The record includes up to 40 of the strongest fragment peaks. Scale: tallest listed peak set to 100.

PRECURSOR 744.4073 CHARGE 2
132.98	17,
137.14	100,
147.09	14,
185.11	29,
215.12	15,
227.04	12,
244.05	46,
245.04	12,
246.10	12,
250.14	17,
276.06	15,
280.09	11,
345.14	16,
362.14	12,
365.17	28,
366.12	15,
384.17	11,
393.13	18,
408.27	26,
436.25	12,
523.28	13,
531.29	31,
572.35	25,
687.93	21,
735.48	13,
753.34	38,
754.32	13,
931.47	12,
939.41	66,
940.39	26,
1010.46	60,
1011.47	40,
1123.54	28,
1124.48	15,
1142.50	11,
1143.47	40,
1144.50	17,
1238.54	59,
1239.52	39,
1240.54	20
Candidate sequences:
* IK[Label:13C(6)15N(2)]DIAWTEDSK[Label:13C(6)15N(2)]R[Label:13C(6)15N(4)] (99%)
Chemical formula: C46[13C]18H104N10[15N]8O21 | Calculated monoisotopic mass: 1486.7990 Da | Error: +0.7 ppm | Cleavages seen: 9 of 11 | From protein: WD repeat-containing protein 1 (WDR1, O75083) | Position in protein: 105-116 | Residues the ladder does not order: T7-E8, S10-K11
Marked peaks: 185.11 -> y(1) | 250.14 -> b(2) | 365.17 -> b(3) | 408.27 -> y(3) | 523.28 -> y(4) | 531.29 -> b(5)-18 | 687.93 -> y(11)^2+ | 753.34 -> y(6) | 754.32 -> y(6) isotope | 939.41 -> y(7) | 940.39 -> y(7) isotope | 1010.46 -> y(8) | 1011.47 -> y(8) isotope | 1123.54 -> y(9) | 1124.48 -> y(9) isotope | 1238.54 -> y(10) | 1239.52 -> y(10) isotope

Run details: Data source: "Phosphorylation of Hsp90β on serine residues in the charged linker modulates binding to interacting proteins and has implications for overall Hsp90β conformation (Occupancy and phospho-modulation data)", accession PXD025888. In terms of species, the sample is from Homo sapiens. The measurements were made on Orbitrap Fusion. Expect fragment mass errors of up to 0.5 m/z.